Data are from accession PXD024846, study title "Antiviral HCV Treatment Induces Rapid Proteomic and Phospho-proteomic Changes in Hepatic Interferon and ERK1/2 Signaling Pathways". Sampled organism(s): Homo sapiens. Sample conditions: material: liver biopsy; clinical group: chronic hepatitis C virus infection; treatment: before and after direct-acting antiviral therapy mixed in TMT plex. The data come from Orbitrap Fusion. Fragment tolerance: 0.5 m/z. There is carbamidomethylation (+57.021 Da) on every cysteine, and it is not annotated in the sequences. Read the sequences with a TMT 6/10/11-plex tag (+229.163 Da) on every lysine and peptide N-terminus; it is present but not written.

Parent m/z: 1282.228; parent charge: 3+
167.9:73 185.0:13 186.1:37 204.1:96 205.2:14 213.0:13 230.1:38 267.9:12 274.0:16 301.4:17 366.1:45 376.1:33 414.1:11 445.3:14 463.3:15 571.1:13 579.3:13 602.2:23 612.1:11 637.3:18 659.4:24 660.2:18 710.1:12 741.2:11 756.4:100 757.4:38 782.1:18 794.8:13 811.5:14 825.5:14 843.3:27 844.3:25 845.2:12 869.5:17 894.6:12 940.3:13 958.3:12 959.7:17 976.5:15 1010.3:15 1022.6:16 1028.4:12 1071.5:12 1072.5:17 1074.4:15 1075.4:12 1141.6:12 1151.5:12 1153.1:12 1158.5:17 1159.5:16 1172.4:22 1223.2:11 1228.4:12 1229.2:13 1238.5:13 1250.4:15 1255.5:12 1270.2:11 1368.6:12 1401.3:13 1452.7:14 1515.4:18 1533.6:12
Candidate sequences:
  ALS[+79.9663]EEM[+15.9949]ADTLEEGSASPTS[+79.9663]PDYSLDSPGPEK (confidence 50%)
  ALS[+79.9663]EEM[+15.9949]ADTLEEGSAS[+79.9663]PTSPDYSLDSPGPEK (confidence 35%)
  ALS[+79.9663]EEM[+15.9949]ADTLEEGS[+79.9663]ASPTSPDYSLDSPGPEK (confidence 5%)
Positional isomers that this scan does not fully resolve.
Neutral mass: 3843.662 Da
Fragment matches (best match): y1 (376.1); y3 (602.2); y4 (659.4); y5 (756.4); y6 (843.3); y8 (1071.5); y9 (1158.5); y12 (1533.6); y18++ (1072.5); b2 (414.1); b4 (710.1); b8 (1172.4); b11 (1515.4); b17++ (1022.6); y9-NH3 (1141.6); b5-H3PO4 (741.2); b8-H3PO4 (1074.4); b9-H2O (1255.5); b10-H2O (1368.6); b25-H3PO4++ (1452.7); y7 or a6 (958.3); y5 iso1 (757.4); b8-H3PO4 iso1 (1075.4); y9 iso1 (1159.5)